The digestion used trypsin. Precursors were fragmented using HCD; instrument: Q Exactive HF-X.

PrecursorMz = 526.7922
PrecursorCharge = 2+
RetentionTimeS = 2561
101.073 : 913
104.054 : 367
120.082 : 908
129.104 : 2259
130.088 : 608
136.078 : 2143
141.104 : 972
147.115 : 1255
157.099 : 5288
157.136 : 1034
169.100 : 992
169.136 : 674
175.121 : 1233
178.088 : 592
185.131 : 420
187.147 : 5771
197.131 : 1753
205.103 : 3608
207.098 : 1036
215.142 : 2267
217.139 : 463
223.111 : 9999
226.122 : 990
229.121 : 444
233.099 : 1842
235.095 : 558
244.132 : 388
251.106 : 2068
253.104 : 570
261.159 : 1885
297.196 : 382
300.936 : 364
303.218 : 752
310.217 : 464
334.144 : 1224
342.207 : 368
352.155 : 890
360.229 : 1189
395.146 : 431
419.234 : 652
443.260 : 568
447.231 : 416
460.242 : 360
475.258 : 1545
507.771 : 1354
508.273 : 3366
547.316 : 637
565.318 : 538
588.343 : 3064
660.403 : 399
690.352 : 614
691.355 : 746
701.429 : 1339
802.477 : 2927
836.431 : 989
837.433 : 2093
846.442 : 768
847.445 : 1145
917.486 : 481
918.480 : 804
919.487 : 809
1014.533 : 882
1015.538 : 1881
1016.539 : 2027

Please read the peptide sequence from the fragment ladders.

The precursor is at m/z 526.7922, its charge is 2+, and its neutral mass is 1051.570 Da.

The y-ion series, read from the C-terminus, with a start of 19.018 (water plus a proton):
y1 147.115: +128.097 = K
y2 261.159: +114.044 = N
y3 360.229: +99.070 = V
y4 475.258: +115.029 = D
y5 588.343: +113.085 = L/I
y6 701.429: +113.086 = L/I
y7 802.477: +101.048 = T
Difference between MH+ and the last y ion: 250.10 = maybe S + Y; order not shown

Reading the b ions from the N-terminus, with a proton (1.007) as the start:
b2 251.106: +250.099 = maybe S + Y; order not shown
b3 352.155: +101.049 = T

From these steps alone: [gap 250.099]TLLDVNK. I and L are not distinguished.

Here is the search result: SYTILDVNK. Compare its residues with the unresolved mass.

250.099 = SY (calculated 250.095)
Peptide mass: 1051.555 Da (calculated).

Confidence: secure, 99%
What each peak is:
147.115: y1
261.159: y2
360.229: y3
475.258: y4
588.343: y5
701.429: y6
802.477: y7
251.106: b2
352.155: b3
129.104: y1-H2O
130.088: y1-NH3
244.132: y2-NH3
233.099: b2-H2O
334.144: b3-H2O
447.231: b4-H2O
223.111: a2
342.207: int. ILD
136.078: imm. Y